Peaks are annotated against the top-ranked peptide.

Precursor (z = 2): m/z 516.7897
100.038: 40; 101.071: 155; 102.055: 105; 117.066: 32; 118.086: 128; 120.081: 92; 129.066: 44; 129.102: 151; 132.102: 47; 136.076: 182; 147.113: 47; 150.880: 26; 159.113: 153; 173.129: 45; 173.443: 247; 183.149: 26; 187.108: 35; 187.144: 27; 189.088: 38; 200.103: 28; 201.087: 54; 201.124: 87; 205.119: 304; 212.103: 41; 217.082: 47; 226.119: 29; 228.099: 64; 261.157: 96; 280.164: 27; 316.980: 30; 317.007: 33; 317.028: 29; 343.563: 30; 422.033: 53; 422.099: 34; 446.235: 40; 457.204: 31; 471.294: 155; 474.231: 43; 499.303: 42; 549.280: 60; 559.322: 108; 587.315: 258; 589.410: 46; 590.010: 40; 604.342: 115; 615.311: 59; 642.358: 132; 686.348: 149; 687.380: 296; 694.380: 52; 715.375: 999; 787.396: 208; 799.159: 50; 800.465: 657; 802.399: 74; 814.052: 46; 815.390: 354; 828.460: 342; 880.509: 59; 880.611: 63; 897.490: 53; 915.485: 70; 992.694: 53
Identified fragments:
y1 +V	118.086
y2 +S	205.119
b2 +SE	217.082
b4 +RT	474.231
b5 +L	587.315
b6 +Q	715.375
b7 +L	828.460
b8 +S	915.485
y2-H2O	187.108
b4-NH3	457.204
a2	189.088
a4	446.235
a5	559.322
a6	687.380
a7	800.465
int. RTLQ	499.303
Imm-Q	101.071
Imm-E	102.055
Candidate peptides:
1. SERTLQLSV 0.99
Modifications: none; Chemical formula: C43H77N13O16; Calculated monoisotopic mass: 1031.5611 Da; Intensity explained: 51%; From protein: Mitoregulin (MTLN, Q8NCU8); Residues: 5-13; Taxon: Homo sapiens

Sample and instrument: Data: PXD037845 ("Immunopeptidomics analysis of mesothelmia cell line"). Taxon: Homo sapiens. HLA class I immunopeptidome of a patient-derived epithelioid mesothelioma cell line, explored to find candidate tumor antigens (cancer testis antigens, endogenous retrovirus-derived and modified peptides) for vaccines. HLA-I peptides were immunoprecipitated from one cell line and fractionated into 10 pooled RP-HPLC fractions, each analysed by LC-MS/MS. No protease step here; the peptides were measured undigested. What were the spectra measured on? Orbitrap Fusion.